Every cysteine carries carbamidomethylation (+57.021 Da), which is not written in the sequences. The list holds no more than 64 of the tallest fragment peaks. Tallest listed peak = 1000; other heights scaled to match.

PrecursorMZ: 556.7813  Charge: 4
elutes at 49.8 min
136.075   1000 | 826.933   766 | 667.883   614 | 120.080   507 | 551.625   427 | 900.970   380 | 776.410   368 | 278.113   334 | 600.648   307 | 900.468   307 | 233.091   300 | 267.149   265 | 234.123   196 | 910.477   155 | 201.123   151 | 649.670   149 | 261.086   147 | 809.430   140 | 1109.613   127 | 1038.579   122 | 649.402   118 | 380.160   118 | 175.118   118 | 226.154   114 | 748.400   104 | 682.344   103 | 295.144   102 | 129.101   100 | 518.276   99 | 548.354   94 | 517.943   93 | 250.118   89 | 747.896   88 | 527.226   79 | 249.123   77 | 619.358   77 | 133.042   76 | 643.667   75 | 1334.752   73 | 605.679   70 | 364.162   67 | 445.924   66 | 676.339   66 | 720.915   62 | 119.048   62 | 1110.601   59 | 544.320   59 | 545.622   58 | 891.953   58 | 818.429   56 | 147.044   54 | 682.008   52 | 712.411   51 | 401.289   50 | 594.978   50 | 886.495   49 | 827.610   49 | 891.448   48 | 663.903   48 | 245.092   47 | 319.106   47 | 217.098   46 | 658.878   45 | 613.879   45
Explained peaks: 175.118 y1 +R, 401.289 y3 +IL, 548.354 y4 +F, 649.402 y5 +T, 809.430 y6 +C, 910.477 y7 +T, 1038.579 y8 +K, 1109.613 y9 +A, 619.358 y10(2+) +K, 1334.752 y11 +P, 667.883 y11(2+), 747.896 y12(2+) +C, 776.410 y13(2+) +G, 517.943 y13(3+), 826.933 y14(2+) +T, 551.625 y14(3+), 900.468 y15(2+) +F, 600.648 y15(3+), 649.670 y16(3+) +F, 278.113 b2 +YN, 658.878 y11-H2O(2+), 891.953 y15-NH3(2+), 261.086 b2-NH3, 250.118 a2, 226.154 int. PK, 249.123 int. FT, 267.149 int. FF-CO, 295.144 int. FF, 319.106 int. TGC, 120.080 F immonium, 133.042 C(cam) immonium, 136.075 Y immonium, 518.276 y13(3+) iso1, 748.400 y12(2+) iso1, 900.970 y15(2+) iso1
Candidate: YNFFTGCPKAKTCTFILR (99%)
Elemental formula: C102H154N26O26S2
Calculated mass: 2223.0969 Da
Share of listed intensity explained: 77%
Backbone bonds with an ion: 15 of 17
Protein: T-complex protein 1 subunit eta (CCT7, Q99832)
Protein positions: 358-375
Species: Homo sapiens
Neutral mass: 2223.096 Da
Order not fixed by the main ion series: Y1-N2

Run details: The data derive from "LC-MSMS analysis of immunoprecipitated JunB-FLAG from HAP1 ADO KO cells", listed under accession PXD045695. Organism: Homo sapiens. Recorded for this sample: strain: HAP1; material: cells; genotype: ADO knockout, transfected with JUNB-FLAG plasmid; health: chronic myelogenous leukemia derived cell line; treatment: non-targeting control siRNA; dose: 25 nM siRNA; medium: IMDM; extract: JUNB-FLAG immunoprecipitation (Flag-Trap), Arg-C digest. Instrument = Orbitrap Eclipse; fragmentation = HCD.